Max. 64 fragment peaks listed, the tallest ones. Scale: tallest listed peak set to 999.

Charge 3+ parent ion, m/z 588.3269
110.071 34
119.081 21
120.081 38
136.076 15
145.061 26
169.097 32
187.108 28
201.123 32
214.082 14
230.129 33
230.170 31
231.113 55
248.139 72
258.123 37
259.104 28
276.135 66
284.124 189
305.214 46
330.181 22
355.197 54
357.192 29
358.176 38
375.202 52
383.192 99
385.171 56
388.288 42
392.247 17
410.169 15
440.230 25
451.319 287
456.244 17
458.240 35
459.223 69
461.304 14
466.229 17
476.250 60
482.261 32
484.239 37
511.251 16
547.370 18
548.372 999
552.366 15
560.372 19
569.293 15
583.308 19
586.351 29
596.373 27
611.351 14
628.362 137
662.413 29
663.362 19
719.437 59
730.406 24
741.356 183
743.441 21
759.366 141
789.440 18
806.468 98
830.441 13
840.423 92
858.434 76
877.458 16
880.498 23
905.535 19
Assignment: QFVTPADVVSGNPK[TMTpro]
Match probability: 99%
Runners-up: none
Molecular formula: C73[13C]7H128N18[15N]2O24
Matched intensity: 78%
Bonds covered: 10 of 13
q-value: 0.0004
Precursor neutral mass: 1761.959 Da
Order taken from the database: Q1-F2, P5-D7
Interpreted peaks:
ion	m/z
y2	548.372
y1	451.319
int(PAD)	284.124
b7-18	741.356
b7	759.366
int(PADV)	383.192
y5	806.468
b8-18	840.423
b8	858.434
a2	248.139
b4-17	459.223
b2	276.135
b4	476.250
y4	719.437
int(TPAD)	385.171
b3	375.202
tag ion	305.214
imm. F	120.081
b3-17	358.176
b2-18	258.123
b4-18	458.240
int(PADVV)	482.261
int(PA)	169.097
int(VT)	201.123
b3-18	357.192
y3	662.413
int(VS)	187.108
int(SGN)	259.104
int(SG)	145.061
y6	905.535
y5-17	789.440
int(PADVVS)	569.293
a8	830.441

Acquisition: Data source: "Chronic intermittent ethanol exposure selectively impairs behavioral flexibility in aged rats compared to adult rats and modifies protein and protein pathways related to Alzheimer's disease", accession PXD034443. Sample origin: Rattus norvegicus. Sample details: material: hippocampus; time: young adult (8 weeks old at start); tmt mix: ethanol gavage and water gavage rats; fraction: 23. The peptides result from digestion with trypsin. The peptides were measured on Q Exactive HF.